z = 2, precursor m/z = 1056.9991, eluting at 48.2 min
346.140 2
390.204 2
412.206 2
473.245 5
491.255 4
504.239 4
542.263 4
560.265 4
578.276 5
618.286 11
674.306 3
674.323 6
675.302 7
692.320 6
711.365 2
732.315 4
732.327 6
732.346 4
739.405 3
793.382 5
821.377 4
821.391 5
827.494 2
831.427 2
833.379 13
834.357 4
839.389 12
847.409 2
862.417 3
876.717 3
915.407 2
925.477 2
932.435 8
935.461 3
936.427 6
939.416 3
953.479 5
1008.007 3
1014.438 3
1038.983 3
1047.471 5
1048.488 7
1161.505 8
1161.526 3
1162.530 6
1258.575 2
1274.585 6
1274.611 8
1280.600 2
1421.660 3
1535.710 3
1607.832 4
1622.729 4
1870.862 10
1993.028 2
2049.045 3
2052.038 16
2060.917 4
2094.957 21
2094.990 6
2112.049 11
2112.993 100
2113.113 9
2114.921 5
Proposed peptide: ELFTSNFINDVTNNQNN[Deamidated]K
Estimated probability: 0.35
Not ruled out: ELFTSNFINDVTNNQ[Deamidated]NNK, 0.35; ELFTSNFINDVTNNQN[Deamidated]NK, 0.25
The site of the modification is ambiguous.
Fragment matches (first sequence):
| m/z | ion |
|---|---|
| 833.379 | y7 |
| 839.389 | b7 |
| 618.286 | y5 |
| 1870.862 | y16 |
| 932.435 | y8 |
| 1161.505 | y10 |
| 1048.488 | p-NH3^2 |
| 675.302 | b6-NH3 |
| 692.320 | b6 |
| 732.327 | y6 |
| 1274.585 | y11 |
| 578.276 | b5 |
| 1047.471 | y9 |
| 473.245 | b4-H2O |
| 504.239 | y4 |
| 560.265 | b5-H2O |
| 1622.729 | y14 |
| 821.377 | b7-H2O |
| 491.255 | b4 |
| 1421.660 | y12 |
| 935.461 | b8-NH3 |
| 674.306 | b6-H2O |
| 1535.710 | y13 |
| 390.204 | b3 |
| 1280.600 | b11 |
| 915.407 | y8-NH3 |

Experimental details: Material from Chryseobacterium nematophagum was analysed. The sample: material: culture supernatant (secreted proteins); genotype: wild type; time: overnight culture; extract: TCA precipitation. Digestion of the proteins employed trypsin. Data acquired on timsTOF HT.